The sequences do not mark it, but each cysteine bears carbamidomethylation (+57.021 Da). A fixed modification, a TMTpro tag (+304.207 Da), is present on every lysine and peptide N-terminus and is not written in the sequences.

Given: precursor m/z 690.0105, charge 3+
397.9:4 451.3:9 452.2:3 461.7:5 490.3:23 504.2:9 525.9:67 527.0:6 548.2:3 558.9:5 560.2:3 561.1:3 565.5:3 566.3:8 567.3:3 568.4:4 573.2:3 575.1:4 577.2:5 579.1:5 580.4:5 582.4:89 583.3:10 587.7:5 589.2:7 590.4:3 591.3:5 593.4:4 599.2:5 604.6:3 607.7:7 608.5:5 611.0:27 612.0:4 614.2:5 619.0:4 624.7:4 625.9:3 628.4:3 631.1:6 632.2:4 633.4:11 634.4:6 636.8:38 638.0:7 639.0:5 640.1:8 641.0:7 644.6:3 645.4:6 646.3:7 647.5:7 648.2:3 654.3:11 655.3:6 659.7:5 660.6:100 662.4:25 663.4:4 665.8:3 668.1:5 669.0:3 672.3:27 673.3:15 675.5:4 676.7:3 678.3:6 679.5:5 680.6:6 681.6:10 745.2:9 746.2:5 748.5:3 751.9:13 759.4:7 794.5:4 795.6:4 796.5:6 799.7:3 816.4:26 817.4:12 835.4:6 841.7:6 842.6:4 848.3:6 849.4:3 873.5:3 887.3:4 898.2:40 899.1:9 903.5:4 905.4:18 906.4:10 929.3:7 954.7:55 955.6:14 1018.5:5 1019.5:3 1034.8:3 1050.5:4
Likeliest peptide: TDICQGALGDCWLLAA (90%)
Calculated mass: 2067.0090 Da | Precursor mass error: +0.3 ppm | Bonds covered: 7 of 15 | Specificity: one end was not made by the enzyme
Interpreted peaks:
| m/z | ion |
|---|---|
| 490.3 | b6 2+ |
| 525.9 | b7 2+ |
| 582.4 | b8 2+ |
| 611.0 | b9 2+ |
| 794.5 | b4 |
| 848.3 | y7 |
| 849.4 | y7 13C |
| 898.2 | b13 2+ |
| 905.4 | y8 |
| 906.4 | y8 13C |
| 954.7 | b14 2+ |
| 1018.5 | y9 |
| 1019.5 | y9 13C |
| 1050.5 | b7 |

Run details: The biological material was derived from Homo sapiens. Conditions of this sample: material: retina (macular punch inferior to fovea); mixed in multiplex: post-mortem interval 12 h and 18 h, 7 donors; fraction: high pH fraction 25% acetonitrile. The digest was prepared with trypsin. Mass spectrometer Orbitrap Eclipse, fragmentation CID. Fragment m/z values are accurate only to about 0.5.